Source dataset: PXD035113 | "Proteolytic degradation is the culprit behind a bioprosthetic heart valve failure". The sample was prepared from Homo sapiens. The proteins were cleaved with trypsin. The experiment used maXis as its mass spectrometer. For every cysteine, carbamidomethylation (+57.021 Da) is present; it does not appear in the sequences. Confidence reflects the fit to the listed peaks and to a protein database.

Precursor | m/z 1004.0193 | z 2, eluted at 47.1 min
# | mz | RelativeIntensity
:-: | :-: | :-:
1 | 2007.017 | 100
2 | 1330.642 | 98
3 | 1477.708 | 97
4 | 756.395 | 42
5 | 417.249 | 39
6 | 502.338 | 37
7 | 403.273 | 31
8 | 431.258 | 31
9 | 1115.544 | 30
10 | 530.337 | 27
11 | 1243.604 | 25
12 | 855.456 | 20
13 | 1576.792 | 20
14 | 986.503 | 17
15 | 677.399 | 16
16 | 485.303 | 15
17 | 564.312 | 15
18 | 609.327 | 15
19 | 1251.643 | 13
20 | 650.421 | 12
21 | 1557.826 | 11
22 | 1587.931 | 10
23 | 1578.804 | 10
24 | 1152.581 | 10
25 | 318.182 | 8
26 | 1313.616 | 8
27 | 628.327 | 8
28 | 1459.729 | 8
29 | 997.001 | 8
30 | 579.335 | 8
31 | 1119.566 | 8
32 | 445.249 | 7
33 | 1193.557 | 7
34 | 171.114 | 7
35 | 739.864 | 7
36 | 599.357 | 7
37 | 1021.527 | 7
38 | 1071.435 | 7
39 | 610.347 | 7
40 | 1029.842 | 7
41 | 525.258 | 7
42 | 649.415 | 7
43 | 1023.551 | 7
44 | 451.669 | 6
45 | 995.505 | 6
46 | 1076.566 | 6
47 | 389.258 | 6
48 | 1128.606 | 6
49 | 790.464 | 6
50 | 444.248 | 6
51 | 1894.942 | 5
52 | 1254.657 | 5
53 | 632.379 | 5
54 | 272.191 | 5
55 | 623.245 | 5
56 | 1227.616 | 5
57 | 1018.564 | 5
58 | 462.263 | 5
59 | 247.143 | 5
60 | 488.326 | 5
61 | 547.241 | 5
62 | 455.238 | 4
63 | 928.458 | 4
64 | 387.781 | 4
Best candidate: LGLFVFSQEMVFFSDLK [0.98]
Modifications: none; Molecular formula: C97H143N19O25S; Monoisotopic mass: 2006.0223 Da; Error: +0.9 ppm; Intensity explained: 63%; Bond coverage: 11 of 16; Protein match: Thrombospondin-1 (THBS1, P07996); Position in protein: 1148-1164; Stretches of unproven order: L1-G2, L3-F4, S14-K17
Fragment ions: 171.114 [b2], 247.143 [int(FV)], 318.182 [int(GLF)], 403.273 [a4], 417.249 [int(GLFV)], 431.258 [b4], 444.248 [y4-H2O], 462.263 [y4], 502.338 [a5], 525.258 [int(MVFF)], 530.337 [b5], 609.327 [y5], 677.399 [b6], 756.395 [y6], 855.456 [y7], 986.503 [y8], 995.505 [precursor-NH3++], 1021.527 [b9], 1115.544 [y9], 1152.581 [b10], 1243.604 [y10], 1251.643 [b11], 1313.616 [y11-NH3], 1330.642 [y11], 1477.708 [y12], 1576.792 [y13]